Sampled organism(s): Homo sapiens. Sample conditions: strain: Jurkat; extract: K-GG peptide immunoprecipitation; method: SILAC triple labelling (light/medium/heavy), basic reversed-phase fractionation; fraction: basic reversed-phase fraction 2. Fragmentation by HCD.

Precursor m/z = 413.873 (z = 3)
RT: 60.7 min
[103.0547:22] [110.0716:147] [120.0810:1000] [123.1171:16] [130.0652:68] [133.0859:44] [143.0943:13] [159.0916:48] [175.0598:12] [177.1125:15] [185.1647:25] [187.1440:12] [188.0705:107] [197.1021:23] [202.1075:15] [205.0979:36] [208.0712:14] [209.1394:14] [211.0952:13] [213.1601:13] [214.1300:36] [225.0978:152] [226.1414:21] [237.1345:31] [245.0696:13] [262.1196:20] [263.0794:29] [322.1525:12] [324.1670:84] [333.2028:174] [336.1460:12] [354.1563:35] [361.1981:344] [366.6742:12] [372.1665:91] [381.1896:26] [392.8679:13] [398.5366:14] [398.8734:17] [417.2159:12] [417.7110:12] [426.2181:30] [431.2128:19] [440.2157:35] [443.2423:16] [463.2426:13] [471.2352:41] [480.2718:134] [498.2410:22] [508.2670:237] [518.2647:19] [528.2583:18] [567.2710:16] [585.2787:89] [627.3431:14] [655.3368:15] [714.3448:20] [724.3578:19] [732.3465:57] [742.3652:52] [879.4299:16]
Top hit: RGFFFSHVGW, probability 0.99
PTMs: none; Theoretical neutral mass: 1238.5985 Da; Intensity explained: 83%; Backbone bonds with an ion: 8 of 9; Source protein: Stearoyl-CoA desaturase (SCD, O00767); Species: Homo sapiens; Measured neutral mass: 1238.597 Da
Assignments: 110.0716: immonium H, 120.0810: immonium F, 159.0916: immonium W, 197.1021: b2-NH3, 205.0979: y1, 209.1394: int. HV-CO, 214.1300: b2, 225.0978: int. SH, 237.1345: int. HV, 262.1196: y2, 324.1670: int. SHV, 333.2028: a3, 354.1563: int. FSH-H2O, 361.1981: b3, 366.6742: y6(2+), 372.1665: int. FSH, 381.1896: int. SHVG, 431.2128: b7-H2O(2+), 440.2157: b7(2+), 471.2352: int. FSHV, 480.2718: a4, 498.2410: y4, 508.2670: b4, 518.2647: b9(2+), 567.2710: y5-H2O, 585.2787: y5, 627.3431: a5, 655.3368: b5, 714.3448: y6-H2O, 724.3578: b6-H2O, 732.3465: y6, 742.3652: b6, 879.4299: b7